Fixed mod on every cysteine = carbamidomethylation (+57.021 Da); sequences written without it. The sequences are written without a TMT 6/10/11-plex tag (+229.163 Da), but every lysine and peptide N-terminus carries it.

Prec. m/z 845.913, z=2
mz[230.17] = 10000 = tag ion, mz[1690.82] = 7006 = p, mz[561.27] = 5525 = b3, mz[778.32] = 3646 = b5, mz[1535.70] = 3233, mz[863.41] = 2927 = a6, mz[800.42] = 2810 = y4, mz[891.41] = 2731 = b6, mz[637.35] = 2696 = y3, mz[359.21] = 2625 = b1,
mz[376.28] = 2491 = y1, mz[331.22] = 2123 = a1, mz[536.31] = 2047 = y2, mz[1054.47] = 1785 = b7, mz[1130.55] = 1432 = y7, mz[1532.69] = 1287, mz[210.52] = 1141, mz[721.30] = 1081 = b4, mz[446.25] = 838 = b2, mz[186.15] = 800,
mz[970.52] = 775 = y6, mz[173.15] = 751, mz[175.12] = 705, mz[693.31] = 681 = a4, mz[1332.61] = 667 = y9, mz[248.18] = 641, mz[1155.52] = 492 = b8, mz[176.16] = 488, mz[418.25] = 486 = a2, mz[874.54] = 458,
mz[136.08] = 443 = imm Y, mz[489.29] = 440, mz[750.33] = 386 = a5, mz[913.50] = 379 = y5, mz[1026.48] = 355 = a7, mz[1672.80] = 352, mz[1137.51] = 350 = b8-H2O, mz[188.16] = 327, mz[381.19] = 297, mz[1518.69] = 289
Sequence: ESDCGIYTCK
Estimated probability: 0.99
Mods: only the fixed ones
Chemical formula: C65[13C]8H117N15[15N]2O24S2
Bonds covered: 9 of 9
Precursor neutral mass: 1689.811 Da
Residues the ladder does not order: none

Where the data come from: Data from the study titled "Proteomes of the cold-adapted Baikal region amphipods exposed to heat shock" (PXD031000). The study compares the proteome response to acute heat shock in three amphipod species, two cold-adapted endemics and one widespread Holarctic species. Animals acclimated at 6 °C were exposed to 24.6 °C or kept at 6 °C for 24 h, with additional pre-exposure controls and a pooled reference, multiplexed by TMT 10-plex labelling. Sample conditions: organism: Eulimnogammarus verrucosus; material: whole body; mixed conditions: heat shock (24.6 °C, 24 h), control 6 °C before and after exposition, pooled reference. Digestion: trypsin. Instrument for these spectra: Q Exactive. Peaks come from MaxQuant's processed lists, in which most multiply charged fragments are given as 1+.